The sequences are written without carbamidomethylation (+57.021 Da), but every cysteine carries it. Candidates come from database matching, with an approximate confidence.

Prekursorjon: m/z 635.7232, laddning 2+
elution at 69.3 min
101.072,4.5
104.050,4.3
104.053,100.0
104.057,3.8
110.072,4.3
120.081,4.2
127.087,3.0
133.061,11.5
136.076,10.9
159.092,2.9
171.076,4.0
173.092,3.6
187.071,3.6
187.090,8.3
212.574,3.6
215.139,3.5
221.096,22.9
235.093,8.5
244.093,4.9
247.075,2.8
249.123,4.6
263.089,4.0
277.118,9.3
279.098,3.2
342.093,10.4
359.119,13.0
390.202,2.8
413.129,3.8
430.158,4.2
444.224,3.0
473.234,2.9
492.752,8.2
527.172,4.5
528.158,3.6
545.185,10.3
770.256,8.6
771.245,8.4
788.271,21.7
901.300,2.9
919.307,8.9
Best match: QDDADQDMMMA
Match confidence: firm, 99%
Mods: none
Precursor error: +0.5 ppm
Share of listed intensity explained: 71%
Bonds covered: 7 of 10
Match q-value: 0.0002
Protein: Laminin subunit gamma-1 (LAMC1, P11047)
Protein's organism: Homo sapiens
Observed mass: 1269.432 Da
Specificity: one end was not made by the enzyme
Explained peaks:
101.072 → a1
104.053 → imm M
187.071 → internal DA
221.096 → y2
235.093 → internal MM-28
244.093 → b2
247.075 → internal DM
263.089 → internal MM
342.093 → b3-17
359.119 → b3
413.129 → b4-17
430.158 → b4
527.172 → b5-18
528.158 → b5-17
545.185 → b5
770.256 → b7-18
771.245 → b7-17
788.271 → b7
901.300 → b8-18
919.307 → b8

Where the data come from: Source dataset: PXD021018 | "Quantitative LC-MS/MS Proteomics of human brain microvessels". Sample species: Homo sapiens. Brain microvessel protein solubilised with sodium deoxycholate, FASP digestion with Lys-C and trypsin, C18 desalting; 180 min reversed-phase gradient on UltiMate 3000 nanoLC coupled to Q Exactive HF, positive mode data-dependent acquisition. Experimental condition: material: brain microvessels; extract: tryptic peptides (FASP). enzyme=trypsin. Fragmentation by HCD; spectra measured on Q Exactive HF.